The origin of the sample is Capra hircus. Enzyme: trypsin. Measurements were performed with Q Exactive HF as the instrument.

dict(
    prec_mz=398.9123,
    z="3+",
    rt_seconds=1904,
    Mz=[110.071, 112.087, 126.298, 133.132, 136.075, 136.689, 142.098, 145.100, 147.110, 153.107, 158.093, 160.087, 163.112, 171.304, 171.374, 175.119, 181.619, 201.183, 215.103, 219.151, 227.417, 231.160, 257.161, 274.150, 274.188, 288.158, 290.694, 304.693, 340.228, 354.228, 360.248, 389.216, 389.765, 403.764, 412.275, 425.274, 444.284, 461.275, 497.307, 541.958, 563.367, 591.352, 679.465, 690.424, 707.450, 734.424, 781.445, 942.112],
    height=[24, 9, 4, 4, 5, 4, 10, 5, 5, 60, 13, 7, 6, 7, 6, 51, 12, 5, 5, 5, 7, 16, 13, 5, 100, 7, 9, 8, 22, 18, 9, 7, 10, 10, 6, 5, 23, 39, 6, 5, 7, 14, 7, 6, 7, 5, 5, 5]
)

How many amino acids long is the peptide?
The peptide has 7 residues.

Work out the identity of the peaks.
imm(R-NH3) (112.087); y1-NH3 (158.093); y1 (175.119); internal VD (215.103); b1^2 (231.160); y2-NH3 (257.161); y2 (274.188); b2^2 (304.693); b3^2 (354.228); y3 (389.216); b4^2 (403.764); b5^2 (461.275); b2-NH3 (591.352); a3 (679.465); b3-NH3 (690.424); b3 (707.450); y6 (734.424)

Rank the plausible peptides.
1. [iTRAQ8plex]-RFVVDVR: 0.99